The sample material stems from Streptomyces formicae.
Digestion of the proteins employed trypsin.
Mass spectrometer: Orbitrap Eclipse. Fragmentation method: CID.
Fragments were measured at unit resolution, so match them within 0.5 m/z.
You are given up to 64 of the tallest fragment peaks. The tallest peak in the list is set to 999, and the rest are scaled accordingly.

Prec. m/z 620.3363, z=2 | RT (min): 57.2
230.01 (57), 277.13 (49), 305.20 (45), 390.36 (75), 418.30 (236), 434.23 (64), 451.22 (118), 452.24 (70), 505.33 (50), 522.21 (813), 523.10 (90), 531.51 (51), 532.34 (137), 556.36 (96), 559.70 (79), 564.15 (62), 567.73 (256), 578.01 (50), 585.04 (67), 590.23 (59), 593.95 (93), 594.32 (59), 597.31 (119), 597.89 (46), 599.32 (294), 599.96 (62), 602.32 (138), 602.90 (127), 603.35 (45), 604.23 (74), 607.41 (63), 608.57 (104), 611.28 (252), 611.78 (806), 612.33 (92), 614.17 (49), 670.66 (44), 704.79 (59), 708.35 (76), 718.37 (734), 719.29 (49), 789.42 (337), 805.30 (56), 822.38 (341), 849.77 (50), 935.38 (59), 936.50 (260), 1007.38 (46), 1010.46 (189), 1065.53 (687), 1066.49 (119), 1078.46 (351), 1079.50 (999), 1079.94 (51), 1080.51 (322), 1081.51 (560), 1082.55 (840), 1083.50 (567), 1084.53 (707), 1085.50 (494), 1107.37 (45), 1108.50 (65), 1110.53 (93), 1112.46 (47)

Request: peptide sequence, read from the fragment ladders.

For precursor m/z 620.3363 and charge 2+: neutral mass 1238.658 Da.

y-ion series, C-terminus onward, starting at 19.018 (water plus a proton):
y 451.22: +432.20 = perhaps K(+304.21)
y 522.21: +70.99 = A
y 708.35: +186.14 = a gap that could be W, or A + D, or E + G, or S + V
y 822.38: +114.03 = N
From the last y ion to the whole peptide (MH+): 417.29 = L/I with the terminal +304.21

b ladder, read from the N-terminal end, beginning with a proton (1.007):
b1 418.30: +417.29 = L/I with the terminal +304.21
b2 532.34: +114.04 = N
b 718.37: +186.03 = a gap that could be W, or A + D, or E + G, or S + V
b 789.42: +71.05 = A
b 936.50: +147.08 = F
b 1065.53: +129.03 = E
From the last b ion up to MH+ less water: 156.12 = R

Together the steps give [TMTpro]-LN<gap 186.03>AFER, with each open stretch written as its mass. L is written for L/I.

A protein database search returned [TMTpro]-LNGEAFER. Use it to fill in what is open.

GE accounts for the 186.03 gap (calc. 186.064).
Total: 1238.658 Da calculated, 1238.658 Da from the precursor.

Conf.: 0.99
Peak annotations:
390.36  a1
418.30  b1
434.23  y3-17
451.22  y3
522.21  y4
523.10  y4 M+1
532.34  b2
611.78  precursor-18^2+
708.35  y6
718.37  b4
719.29  b4 M+1
789.42  b5
805.30  y7-17
822.38  y7
936.50  b6
1065.53  b7
1066.49  b7 M+1